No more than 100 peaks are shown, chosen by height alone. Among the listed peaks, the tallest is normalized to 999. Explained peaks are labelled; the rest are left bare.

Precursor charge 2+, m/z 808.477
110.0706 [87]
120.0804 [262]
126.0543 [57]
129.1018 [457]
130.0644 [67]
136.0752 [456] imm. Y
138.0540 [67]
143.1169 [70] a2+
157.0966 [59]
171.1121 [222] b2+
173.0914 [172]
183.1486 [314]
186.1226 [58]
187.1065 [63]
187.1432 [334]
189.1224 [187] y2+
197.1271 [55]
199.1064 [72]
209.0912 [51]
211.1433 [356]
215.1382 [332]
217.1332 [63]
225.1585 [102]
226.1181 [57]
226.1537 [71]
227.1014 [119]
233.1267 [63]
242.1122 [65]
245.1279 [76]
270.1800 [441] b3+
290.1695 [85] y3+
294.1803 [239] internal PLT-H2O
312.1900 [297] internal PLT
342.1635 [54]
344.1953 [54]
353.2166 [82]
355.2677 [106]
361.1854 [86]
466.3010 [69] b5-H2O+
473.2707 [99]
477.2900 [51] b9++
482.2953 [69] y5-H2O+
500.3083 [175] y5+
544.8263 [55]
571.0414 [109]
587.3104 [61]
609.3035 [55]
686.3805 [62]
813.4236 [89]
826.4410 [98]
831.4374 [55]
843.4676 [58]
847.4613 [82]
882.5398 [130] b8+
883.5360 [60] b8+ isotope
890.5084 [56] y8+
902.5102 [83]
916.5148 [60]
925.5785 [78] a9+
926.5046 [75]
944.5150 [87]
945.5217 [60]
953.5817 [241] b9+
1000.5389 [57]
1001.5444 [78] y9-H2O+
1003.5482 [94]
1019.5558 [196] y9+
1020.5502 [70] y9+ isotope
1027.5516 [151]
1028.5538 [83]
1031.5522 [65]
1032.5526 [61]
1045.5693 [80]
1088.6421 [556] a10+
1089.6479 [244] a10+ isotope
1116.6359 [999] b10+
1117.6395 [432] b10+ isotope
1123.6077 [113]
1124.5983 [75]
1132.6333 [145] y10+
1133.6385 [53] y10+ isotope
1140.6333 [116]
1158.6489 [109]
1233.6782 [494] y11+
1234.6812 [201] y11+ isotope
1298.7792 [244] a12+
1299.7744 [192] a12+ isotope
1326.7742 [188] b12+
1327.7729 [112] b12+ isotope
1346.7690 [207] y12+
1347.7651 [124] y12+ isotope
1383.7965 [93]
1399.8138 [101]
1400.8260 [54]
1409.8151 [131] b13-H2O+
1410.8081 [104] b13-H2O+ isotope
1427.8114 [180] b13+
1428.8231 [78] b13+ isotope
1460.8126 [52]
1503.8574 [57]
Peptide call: IGVITIERAYPLTLG
Confidence in the match: confident, 99%
Modifications: none | Cleavages seen: 11 of 14 | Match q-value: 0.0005 | Precursor neutral mass: 1614.939 Da | Order taken from the database: I1-G2, P11-L12, L14-G15

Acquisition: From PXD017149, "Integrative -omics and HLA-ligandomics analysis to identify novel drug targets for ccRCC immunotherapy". Sample from Homo sapiens. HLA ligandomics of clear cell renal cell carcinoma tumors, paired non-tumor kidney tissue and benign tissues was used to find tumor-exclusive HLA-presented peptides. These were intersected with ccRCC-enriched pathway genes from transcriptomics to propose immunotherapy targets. Sample details: material: tumor tissue; clinical group: clear cell renal cell carcinoma; extract: HLA class II peptides (Tü39 and L243 immunoprecipitation). No digest: the peptides were measured without adding a protease. MS/MS on LTQ Orbitrap, fragmentation by HCD.